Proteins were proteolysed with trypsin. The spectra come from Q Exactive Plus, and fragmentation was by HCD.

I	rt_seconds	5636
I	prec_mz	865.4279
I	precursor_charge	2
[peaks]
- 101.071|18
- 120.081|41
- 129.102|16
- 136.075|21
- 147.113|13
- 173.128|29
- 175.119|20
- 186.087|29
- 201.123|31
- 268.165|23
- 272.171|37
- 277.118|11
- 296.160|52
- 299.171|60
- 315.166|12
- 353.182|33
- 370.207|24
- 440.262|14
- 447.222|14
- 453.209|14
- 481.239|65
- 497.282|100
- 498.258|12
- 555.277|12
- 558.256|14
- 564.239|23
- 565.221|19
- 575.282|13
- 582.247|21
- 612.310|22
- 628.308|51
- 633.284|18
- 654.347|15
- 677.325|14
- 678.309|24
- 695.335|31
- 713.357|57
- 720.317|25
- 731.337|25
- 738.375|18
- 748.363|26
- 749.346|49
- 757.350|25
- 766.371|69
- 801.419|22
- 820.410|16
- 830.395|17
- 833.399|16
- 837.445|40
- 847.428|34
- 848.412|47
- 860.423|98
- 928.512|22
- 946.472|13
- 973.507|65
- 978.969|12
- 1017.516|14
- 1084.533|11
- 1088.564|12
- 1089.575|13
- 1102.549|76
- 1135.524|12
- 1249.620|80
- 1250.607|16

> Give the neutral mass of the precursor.
Computed: 1728.841 Da. Method: (m/z − 1.00728) × 2.

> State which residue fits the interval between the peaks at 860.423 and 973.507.
Peak-to-peak difference 113.084; matches leucine or isoleucine (L/I), residue mass 113.084.

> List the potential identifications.
(pyro)-QAIGQFELFTDGPAPR
Est. probability: 99%

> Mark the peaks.
497.282 y5 | 860.423 y8 | 1249.620 y11 | 1102.549 y10 | 481.239 b5 | 973.507 y9 | 299.171 int. IGQ | 713.357 y7 | 296.160 b3 | 628.308 b6 | 120.081 imm. F | 272.171 y2 | 353.182 b4 | 186.087 int. GQ | 757.350 b7 | 370.207 int. AIGQ | 268.165 a3 | 612.310 y6 | 175.119 y1 | 101.071 imm. Q | 440.262 y4 | 277.118 int. FE | 1084.533 y10-H2O

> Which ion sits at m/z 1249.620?
Assignment for m/z 1249.620: y11, i.e. the last 11 residues (FELFTDGPAPR), charge 1+.